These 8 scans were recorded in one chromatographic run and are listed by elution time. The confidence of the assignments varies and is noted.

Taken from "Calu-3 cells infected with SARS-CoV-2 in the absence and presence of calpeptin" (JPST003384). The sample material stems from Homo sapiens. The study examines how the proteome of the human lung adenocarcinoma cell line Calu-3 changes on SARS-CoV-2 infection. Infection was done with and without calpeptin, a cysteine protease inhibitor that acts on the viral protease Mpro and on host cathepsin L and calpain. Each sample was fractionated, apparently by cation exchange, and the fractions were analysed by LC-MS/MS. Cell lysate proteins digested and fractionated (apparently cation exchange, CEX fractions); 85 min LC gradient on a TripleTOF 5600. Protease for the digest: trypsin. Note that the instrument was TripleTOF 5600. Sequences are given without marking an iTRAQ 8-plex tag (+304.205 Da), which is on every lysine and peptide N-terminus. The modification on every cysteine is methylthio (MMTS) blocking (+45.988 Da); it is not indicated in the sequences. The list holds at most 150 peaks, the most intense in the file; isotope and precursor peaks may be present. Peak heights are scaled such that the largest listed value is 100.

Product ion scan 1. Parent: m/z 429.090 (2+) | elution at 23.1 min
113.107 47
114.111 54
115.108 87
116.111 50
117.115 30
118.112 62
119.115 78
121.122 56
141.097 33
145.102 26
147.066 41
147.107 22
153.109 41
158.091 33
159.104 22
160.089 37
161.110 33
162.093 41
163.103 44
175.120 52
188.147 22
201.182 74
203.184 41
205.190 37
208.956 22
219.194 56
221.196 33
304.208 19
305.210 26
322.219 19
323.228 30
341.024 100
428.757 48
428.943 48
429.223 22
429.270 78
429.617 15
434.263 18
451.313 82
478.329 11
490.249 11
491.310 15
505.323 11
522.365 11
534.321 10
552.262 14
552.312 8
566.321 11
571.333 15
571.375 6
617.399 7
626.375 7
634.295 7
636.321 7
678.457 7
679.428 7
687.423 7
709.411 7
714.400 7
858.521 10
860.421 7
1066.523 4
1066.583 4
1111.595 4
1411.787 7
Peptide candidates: unknown

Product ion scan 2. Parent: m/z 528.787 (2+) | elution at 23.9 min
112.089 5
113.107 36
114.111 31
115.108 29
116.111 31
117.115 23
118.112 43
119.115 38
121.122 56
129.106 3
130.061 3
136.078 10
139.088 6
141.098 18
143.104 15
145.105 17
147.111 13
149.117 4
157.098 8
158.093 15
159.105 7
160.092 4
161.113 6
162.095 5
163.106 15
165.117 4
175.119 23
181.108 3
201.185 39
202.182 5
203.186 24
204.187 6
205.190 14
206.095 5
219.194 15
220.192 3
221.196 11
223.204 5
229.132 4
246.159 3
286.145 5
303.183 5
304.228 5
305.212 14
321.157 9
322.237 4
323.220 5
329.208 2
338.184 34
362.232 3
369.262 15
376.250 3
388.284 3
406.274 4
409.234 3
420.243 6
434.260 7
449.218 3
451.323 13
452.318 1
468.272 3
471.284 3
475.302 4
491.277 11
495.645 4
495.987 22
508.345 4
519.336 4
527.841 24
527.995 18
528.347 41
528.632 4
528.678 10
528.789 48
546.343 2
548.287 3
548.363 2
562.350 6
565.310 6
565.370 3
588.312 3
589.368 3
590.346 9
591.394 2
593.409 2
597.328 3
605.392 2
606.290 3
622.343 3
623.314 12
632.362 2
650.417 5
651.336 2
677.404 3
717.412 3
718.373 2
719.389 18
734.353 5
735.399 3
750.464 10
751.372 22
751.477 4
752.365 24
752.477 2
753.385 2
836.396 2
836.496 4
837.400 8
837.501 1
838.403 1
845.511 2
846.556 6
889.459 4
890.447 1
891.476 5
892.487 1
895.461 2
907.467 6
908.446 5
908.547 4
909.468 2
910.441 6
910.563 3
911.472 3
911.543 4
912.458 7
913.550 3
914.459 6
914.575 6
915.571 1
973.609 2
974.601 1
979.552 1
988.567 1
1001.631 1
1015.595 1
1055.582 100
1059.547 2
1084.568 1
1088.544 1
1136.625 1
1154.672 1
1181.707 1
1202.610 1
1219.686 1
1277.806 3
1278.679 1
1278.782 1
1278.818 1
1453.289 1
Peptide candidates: not identified

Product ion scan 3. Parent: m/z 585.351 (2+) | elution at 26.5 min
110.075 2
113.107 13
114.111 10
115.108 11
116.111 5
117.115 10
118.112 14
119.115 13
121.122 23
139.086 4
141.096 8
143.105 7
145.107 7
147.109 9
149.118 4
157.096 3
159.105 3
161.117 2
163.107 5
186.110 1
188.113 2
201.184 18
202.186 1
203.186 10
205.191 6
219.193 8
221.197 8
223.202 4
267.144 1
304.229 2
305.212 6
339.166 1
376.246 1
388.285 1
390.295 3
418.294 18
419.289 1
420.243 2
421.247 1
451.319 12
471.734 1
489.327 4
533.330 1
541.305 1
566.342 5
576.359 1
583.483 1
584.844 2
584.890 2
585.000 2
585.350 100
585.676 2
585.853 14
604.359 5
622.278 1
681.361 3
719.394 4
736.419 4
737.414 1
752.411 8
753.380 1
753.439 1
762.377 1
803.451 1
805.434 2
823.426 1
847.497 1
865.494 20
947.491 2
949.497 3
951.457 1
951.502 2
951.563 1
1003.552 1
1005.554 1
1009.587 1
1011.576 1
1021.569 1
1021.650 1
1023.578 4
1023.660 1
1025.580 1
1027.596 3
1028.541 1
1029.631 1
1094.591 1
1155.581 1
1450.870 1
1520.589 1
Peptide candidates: unassigned

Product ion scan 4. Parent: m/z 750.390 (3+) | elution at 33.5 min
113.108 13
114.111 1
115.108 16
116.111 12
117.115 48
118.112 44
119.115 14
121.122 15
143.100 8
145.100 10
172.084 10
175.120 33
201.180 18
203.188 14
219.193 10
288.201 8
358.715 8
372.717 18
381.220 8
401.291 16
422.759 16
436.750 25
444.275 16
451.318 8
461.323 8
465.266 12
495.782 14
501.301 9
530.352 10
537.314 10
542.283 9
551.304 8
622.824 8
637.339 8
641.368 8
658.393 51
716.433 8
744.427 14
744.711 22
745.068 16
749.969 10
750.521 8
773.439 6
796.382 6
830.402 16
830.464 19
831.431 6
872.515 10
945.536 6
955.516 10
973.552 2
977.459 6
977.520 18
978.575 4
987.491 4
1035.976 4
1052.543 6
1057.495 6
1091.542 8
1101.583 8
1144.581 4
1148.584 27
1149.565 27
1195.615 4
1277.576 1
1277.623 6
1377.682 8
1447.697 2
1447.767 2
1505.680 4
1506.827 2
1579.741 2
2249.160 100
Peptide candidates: no reliable match

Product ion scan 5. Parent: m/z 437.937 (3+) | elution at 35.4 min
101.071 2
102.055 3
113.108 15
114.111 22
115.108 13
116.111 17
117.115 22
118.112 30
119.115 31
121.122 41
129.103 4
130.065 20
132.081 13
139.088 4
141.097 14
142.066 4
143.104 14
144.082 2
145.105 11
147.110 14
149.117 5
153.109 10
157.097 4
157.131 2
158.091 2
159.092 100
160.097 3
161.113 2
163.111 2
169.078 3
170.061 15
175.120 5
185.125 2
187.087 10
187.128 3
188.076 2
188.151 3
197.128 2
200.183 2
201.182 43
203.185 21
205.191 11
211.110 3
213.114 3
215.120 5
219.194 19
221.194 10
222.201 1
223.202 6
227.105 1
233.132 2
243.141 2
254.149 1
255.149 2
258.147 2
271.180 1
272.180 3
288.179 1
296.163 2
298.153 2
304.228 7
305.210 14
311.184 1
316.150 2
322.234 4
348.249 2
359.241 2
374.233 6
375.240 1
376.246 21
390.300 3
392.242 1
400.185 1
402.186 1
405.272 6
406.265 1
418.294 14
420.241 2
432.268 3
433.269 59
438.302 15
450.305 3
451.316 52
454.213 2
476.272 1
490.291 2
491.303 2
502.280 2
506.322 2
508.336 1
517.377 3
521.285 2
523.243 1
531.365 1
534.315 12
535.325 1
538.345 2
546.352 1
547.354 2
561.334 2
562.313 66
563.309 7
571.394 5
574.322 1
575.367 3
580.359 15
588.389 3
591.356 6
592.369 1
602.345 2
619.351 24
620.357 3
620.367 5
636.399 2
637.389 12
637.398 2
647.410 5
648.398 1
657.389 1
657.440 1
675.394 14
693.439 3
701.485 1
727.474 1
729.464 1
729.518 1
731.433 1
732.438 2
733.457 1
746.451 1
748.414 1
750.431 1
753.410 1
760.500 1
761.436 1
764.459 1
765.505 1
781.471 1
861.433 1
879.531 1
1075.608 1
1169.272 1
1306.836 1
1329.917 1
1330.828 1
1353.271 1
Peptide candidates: unassigned

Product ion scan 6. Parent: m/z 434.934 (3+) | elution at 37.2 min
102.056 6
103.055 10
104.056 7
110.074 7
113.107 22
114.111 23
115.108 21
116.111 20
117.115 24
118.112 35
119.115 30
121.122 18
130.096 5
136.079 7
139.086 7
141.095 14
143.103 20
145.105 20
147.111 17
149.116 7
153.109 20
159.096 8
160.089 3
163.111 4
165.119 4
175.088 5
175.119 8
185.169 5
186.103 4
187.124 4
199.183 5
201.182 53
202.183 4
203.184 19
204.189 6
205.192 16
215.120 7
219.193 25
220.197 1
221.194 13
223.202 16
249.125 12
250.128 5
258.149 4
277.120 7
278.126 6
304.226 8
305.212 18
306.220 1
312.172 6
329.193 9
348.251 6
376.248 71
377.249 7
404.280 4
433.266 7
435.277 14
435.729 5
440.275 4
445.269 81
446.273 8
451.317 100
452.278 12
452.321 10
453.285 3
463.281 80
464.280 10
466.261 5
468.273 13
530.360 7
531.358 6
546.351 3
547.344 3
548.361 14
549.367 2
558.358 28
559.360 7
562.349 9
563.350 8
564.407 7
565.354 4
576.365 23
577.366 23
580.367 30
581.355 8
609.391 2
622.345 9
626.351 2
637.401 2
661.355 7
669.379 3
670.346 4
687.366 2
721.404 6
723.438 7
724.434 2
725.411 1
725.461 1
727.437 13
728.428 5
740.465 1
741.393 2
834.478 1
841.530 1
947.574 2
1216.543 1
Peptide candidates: not identified

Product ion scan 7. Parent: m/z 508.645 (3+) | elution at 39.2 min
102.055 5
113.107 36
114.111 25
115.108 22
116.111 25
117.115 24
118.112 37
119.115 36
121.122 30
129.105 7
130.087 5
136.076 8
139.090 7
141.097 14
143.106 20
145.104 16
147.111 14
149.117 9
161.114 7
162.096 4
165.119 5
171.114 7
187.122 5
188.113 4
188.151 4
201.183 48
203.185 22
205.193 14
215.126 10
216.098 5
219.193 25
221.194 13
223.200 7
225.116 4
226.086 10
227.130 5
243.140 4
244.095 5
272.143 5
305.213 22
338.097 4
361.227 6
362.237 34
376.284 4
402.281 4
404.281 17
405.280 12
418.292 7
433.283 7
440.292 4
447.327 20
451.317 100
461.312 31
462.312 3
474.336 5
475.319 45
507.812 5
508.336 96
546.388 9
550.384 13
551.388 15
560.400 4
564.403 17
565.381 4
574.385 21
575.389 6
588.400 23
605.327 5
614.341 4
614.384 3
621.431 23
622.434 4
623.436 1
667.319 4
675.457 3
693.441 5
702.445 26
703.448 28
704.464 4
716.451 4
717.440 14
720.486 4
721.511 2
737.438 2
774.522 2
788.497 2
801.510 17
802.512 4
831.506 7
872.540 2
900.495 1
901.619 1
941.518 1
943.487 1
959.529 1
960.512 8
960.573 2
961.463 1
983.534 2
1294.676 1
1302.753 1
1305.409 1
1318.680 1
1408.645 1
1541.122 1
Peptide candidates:
- GLLENELK | 95%
Backbone bonds with an ion: 7 of 7
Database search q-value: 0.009
Interpreted peaks: 102.055 -> E immonium, 113.107 -> reporter, 114.111 -> reporter, 115.108 -> reporter, 116.111 -> reporter, 117.115 -> reporter, 118.112 -> reporter, 119.115 -> reporter, 121.122 -> reporter, 305.213 -> cleaved tag, 362.237 -> b1, 447.327 -> a2, 451.317 -> y1, 475.319 -> b2, 546.388 -> y2-H2O, 560.400 -> a3, 564.403 -> y2, 588.400 -> b3, 693.441 -> y3, 717.440 -> b4, 943.487 -> b6-NH3, 960.512 -> b6

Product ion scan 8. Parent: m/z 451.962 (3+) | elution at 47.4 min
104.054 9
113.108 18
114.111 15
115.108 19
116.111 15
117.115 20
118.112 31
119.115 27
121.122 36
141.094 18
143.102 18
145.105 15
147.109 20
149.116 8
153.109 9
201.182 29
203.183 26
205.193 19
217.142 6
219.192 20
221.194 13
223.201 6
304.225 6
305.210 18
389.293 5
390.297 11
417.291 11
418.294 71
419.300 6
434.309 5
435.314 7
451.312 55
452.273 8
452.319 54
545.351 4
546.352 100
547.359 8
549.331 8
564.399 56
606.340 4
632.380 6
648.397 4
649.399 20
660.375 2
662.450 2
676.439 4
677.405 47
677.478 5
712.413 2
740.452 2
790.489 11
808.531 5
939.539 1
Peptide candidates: unidentified